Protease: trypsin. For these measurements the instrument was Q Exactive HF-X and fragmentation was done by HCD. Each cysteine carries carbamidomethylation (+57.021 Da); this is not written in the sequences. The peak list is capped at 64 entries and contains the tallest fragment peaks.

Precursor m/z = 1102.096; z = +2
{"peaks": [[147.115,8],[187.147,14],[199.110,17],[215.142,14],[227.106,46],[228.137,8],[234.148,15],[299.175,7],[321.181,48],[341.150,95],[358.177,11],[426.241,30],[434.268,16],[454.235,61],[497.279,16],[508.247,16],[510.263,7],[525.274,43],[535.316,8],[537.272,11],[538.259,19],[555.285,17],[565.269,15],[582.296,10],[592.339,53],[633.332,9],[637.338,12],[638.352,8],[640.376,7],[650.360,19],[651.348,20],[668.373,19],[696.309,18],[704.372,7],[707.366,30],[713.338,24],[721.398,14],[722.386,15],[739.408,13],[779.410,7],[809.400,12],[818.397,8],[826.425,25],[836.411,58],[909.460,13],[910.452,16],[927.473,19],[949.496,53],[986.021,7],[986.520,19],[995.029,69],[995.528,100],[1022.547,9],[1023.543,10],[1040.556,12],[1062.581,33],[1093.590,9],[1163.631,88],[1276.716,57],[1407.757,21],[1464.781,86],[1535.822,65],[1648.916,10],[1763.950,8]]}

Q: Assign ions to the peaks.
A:
147.115  y(1) +K
234.148  y(2) +S
321.181  y(3) +S
434.268  y(4) +I
535.316  y(5) +T
592.339  y(6) +G
707.366  y(7) +D
836.411  y(8) +E
949.496  y(9) +I
1062.581  y(10) +L
1163.631  y(11) +T
1276.716  y(12) +I
1407.757  y(13) +M
1464.781  y(14) +G
1535.822  y(15) +A
1648.916  y(16) +L
995.029  y(19)²⁺ +PEN
215.142  b(2) +LT
555.285  b(5) +PEN
668.373  b(6) +L
739.408  b(7) +A
927.473  b(9) +GM
1040.556  b(10) +I
818.397  y(8)-H2O
986.021  y(19)-H2O²⁺
986.520  y(19)-NH3²⁺
537.272  b(5)-H2O
538.259  b(5)-NH3
650.360  b(6)-H2O
651.348  b(6)-NH3
721.398  b(7)-H2O
722.386  b(7)-NH3
779.410  b(8)-NH3
909.460  b(9)-H2O
910.452  b(9)-NH3
1022.547  b(10)-H2O
187.147  a(2)
640.376  a(6)
1093.590  parent-NH3²⁺
199.110  int(TP)
227.106  int(PE)
228.137  int(NL)
299.175  int(NLA)
341.150  int(PEN)
454.235  int(PENL)
525.274  int(PENLA)
582.296  int(PENLAG)
995.528  y(19)²⁺ M+1
1023.543  b(10)-H2O M+1

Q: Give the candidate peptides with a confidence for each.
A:
  LTPENLAGMITLIEDGTISSK | secure, 99%

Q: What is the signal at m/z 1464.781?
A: The peak at m/z 1464.781 belongs to y(14), i.e. the last 14 residues (GMITLIEDGTISSK), charge 1+.

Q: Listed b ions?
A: b2, b5, b6, b7, b9 and b10.

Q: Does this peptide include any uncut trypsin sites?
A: Missed cleavages: none.